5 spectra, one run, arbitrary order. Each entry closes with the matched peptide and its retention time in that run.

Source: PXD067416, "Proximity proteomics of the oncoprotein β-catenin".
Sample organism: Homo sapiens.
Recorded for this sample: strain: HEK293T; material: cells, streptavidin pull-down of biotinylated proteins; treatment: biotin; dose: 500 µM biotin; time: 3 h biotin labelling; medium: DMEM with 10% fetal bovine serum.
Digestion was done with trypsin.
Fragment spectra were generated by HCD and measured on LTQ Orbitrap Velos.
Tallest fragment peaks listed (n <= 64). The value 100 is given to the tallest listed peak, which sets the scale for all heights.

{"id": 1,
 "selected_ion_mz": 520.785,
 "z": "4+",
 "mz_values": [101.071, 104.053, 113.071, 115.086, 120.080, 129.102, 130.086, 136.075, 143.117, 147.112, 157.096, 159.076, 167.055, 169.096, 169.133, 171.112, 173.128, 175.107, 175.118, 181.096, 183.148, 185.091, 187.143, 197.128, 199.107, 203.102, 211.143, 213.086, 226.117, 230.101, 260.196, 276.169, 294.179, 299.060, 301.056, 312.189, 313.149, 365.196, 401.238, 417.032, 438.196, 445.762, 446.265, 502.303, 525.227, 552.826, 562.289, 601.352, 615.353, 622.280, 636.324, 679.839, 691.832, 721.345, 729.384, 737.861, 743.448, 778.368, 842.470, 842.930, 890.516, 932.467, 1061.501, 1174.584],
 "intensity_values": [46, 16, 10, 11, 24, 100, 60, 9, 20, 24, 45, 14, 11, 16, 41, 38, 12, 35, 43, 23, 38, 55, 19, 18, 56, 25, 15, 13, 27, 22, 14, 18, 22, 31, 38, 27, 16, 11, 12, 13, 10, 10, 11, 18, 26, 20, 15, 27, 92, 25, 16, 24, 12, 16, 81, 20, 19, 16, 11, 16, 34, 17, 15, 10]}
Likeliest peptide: SPQPDPVGTPTIFKPQSKR
Certainty: 0.99
Peak labels: 175.118 -> y(1); 615.353 -> y(5); 743.448 -> y(6); 890.516 -> y(7); 445.762 -> y(7)++; 502.303 -> y(8)++; 552.826 -> y(9)++; 601.352 -> y(10)++; 401.238 -> y(10)+++; 185.091 -> b(2); 313.149 -> b(3); 525.227 -> b(5); 622.280 -> b(6); 721.345 -> b(7); 778.368 -> b(8); 157.096 -> a(2); 294.179 -> PTI-H2O internal; 312.189 -> PTI internal; 438.196 -> PQPD internal; 101.071 -> Imm-Q; 120.080 -> Imm-F
RT: 47.9 min

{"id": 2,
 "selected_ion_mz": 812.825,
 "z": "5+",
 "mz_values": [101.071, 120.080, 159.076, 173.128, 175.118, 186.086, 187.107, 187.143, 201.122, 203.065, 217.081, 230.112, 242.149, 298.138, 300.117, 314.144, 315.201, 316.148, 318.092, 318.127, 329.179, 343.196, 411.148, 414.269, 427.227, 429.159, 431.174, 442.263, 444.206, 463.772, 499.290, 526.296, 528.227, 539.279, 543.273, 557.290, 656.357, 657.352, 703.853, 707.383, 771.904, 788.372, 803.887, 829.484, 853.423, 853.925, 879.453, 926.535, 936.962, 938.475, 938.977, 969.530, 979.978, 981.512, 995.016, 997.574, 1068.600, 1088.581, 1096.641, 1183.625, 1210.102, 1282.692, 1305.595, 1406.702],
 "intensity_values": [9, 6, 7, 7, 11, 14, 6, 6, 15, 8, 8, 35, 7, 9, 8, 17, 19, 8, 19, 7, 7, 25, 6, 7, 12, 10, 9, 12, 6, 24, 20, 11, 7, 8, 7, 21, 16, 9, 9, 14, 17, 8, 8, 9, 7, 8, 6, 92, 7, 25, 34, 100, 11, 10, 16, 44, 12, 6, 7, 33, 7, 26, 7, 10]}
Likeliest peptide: GQQLVMMPNKHNVEVLGILSDDVETDTVAPGENLKIR
Certainty: 0.99
Peak labels: 175.118 -> y(1); 829.484 -> y(7); 926.535 -> y(8); 463.772 -> y(8)++; 997.574 -> y(9); 499.290 -> y(9)++; 1096.641 -> y(10); 707.383 -> y(13)++; 771.904 -> y(14)++; 979.978 -> y(18)++; 186.086 -> b(2); 314.144 -> b(3); 427.227 -> b(4); 526.296 -> b(5); 788.372 -> b(7); 803.887 -> b(14)++; 853.423 -> b(15)++; 938.475 -> b(17)++; 995.016 -> b(18)++; 1210.102 -> b(22)++; 298.138 -> LSD-H2O internal; 300.117 -> TDT-H2O internal; 316.148 -> LSD internal; 318.092 -> SDD internal; 318.127 -> TDT internal; 431.174 -> LSDD internal; 101.071 -> Imm-Q; 853.925 -> b(15)++ isotope; 938.977 -> b(17)++ isotope
Probably co-isolated: TGAIVDVPVGEELLGR, 2+, precursor 812.95. Ions: 159.076 -> b(2); 230.112 -> b(3); 343.196 -> b(4); 442.263 -> b(5); 557.290 -> b(6); 656.357 -> b(7); 969.530 -> y(9); 1068.600 -> y(10); 1183.625 -> y(11); 1282.692 -> y(12)
RT: 80.7 min

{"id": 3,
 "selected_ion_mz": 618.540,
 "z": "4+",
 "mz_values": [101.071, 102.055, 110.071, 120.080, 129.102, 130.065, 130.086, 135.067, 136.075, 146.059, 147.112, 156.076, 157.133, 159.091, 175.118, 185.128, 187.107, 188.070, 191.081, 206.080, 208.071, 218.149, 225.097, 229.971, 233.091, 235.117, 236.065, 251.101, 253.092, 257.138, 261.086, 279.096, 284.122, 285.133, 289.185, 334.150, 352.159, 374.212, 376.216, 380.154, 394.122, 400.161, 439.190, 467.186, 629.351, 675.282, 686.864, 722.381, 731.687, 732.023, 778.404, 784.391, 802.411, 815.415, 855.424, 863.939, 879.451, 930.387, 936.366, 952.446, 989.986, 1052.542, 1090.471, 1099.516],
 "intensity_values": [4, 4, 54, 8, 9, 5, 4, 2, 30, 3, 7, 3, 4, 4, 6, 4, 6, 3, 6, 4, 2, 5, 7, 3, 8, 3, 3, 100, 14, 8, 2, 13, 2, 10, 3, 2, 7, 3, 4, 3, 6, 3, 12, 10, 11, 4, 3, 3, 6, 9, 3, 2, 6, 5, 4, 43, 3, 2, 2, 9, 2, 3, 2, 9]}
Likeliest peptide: DYDVDHPGEADSVLRGGSQVQAR
Certainty: 0.99
Peak labels: 175.118 -> y(1); 374.212 -> y(3); 802.411 -> y(8); 629.351 -> y(12)++; 686.864 -> y(13)++; 722.381 -> y(14)++; 815.415 -> y(16)++; 863.939 -> y(17)++; 989.986 -> y(19)++; 731.687 -> y(21)+++; 279.096 -> b(2); 394.122 -> b(3); 855.424 -> y(17)-NH3++; 261.086 -> b(2)-H2O; 251.101 -> a(2); 187.107 -> SV internal; 225.097 -> DH-CO internal; 235.117 -> HP internal; 253.092 -> DH internal; 284.122 -> PGE internal; 352.159 -> VDH internal; 467.186 -> DVDH internal; 101.071 -> Imm-Q; 102.055 -> Imm-E; 110.071 -> Imm-H; 136.075 -> Imm-Y; 732.023 -> y(21)+++ isotope
RT: 60.7 min

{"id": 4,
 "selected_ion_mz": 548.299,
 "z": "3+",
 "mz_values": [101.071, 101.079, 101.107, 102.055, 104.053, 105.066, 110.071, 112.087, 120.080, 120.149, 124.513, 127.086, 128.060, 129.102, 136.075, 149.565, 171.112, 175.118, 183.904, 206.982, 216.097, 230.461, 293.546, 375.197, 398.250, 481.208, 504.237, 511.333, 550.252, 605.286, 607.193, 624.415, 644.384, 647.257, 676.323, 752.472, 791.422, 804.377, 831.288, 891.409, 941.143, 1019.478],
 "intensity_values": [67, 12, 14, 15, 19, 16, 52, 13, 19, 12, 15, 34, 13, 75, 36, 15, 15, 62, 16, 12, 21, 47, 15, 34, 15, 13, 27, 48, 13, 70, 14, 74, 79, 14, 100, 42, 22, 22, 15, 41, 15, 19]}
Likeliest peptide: IRQLLQSQATEAER
Certainty: 0.99
Peak labels: 175.118 -> y(1); 375.197 -> y(3); 504.237 -> y(4); 605.286 -> y(5); 676.323 -> y(6); 804.377 -> y(7); 891.409 -> y(8); 1019.478 -> y(9); 398.250 -> b(3); 511.333 -> b(4); 624.415 -> b(5); 752.472 -> b(6); 127.086 -> b(2)-NH3++; 216.097 -> QS internal; 101.071 -> Imm-Q; 102.055 -> Imm-E; 112.087 -> Imm-R-NH3
RT: 33.8 min

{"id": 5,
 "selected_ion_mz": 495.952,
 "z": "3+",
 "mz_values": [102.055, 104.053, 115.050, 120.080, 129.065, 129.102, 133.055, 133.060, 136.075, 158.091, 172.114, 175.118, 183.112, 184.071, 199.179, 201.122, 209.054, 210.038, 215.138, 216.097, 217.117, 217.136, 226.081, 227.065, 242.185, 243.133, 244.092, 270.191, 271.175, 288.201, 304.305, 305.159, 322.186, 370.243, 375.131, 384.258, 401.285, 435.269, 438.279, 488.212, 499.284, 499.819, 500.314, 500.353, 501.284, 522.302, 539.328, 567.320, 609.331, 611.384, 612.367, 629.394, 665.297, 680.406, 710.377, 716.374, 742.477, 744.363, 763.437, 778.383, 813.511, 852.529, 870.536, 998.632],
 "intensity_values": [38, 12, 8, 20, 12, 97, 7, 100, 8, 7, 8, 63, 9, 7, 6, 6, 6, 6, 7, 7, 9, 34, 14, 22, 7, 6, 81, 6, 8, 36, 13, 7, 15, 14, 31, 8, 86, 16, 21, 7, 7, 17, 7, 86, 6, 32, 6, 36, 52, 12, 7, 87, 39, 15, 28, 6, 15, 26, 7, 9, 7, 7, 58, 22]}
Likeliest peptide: DQMIKGAIEVLIR
Certainty: 0.99
Peak labels: 175.118 -> y(1); 288.201 -> y(2); 401.285 -> y(3); 500.353 -> y(4); 629.394 -> y(5); 742.477 -> y(6); 813.511 -> y(7); 870.536 -> y(8); 998.632 -> y(9); 499.819 -> y(9)++; 244.092 -> b(2); 375.131 -> b(3); 488.212 -> b(4); 744.363 -> b(7); 158.091 -> y(1)-NH3; 270.191 -> y(2)-H2O; 271.175 -> y(2)-NH3; 384.258 -> y(3)-NH3; 611.384 -> y(5)-H2O; 612.367 -> y(5)-NH3; 852.529 -> y(8)-H2O; 226.081 -> b(2)-H2O; 227.065 -> b(2)-NH3; 216.097 -> a(2); 716.374 -> a(7); 129.065 -> GA internal; 215.138 -> IE-CO internal; 242.185 -> IK internal; 243.133 -> IE internal; 370.243 -> IKGA internal; 501.284 -> QMIK internal; 102.055 -> Imm-E; 104.053 -> Imm-M; 500.314 -> y(9)++ isotope
RT: 79.0 min